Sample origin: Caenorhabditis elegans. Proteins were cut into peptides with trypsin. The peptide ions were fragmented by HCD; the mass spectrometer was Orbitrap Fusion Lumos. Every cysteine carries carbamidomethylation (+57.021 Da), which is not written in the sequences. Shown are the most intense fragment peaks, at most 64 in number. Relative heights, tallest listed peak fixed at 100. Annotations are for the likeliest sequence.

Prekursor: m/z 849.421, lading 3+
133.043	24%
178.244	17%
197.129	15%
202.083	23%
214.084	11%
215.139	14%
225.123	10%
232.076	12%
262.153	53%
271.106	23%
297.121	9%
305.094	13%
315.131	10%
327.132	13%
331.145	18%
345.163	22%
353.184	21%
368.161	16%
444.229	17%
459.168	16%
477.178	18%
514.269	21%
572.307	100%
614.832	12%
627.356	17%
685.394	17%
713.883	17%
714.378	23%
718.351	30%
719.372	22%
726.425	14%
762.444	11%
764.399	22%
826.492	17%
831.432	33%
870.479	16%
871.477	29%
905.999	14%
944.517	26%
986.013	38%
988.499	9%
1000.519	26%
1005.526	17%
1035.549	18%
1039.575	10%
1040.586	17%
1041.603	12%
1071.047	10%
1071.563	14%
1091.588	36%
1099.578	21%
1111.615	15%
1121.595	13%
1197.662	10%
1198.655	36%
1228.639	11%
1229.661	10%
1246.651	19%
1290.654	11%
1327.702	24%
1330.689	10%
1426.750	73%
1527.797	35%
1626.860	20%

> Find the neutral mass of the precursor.
2545.241 Da, which is the difference m/z − 1.00728 multiplied by 3.

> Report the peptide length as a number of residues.
It has 24 residues.

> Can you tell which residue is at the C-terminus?
Arginine (R)

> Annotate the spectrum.
immonium C(cam): 133.043
y2+: 262.153
b3+: 305.094
int(AVC): 331.145
int(CAI): 345.163
int(VCAI): 444.229
b5-H2O+: 459.168
b5+: 477.178
y11++: 614.832
y13++: 713.883
y13++ M+1: 714.378
y7+: 718.351
y14++: 764.399
y8+: 831.432
y16++: 870.479
y17++: 905.999
y9+: 944.517
y18++: 986.013
y19++: 1035.549
y10+: 1091.588
y21++: 1121.595
y11+: 1228.639
y13+: 1426.750
y14+: 1527.797
y15+: 1626.860

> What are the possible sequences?
SGCTAVCAIVTPTHFIIGNLGDSR - 0.99

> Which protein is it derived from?
Protein phosphatase ppm-1.A (ppm-1.A, Q19775), residues 216 to 239.

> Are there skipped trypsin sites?
The peptide contains none.

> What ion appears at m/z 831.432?
The peak at m/z 831.432 comes from y8+, that is, the last 8 residues (IGNLGDSR), charge 1+.

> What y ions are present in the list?
y2, y7, y8, y9, y10, y11, y13, y14, y15, y16, y17, y18, y19 and y21.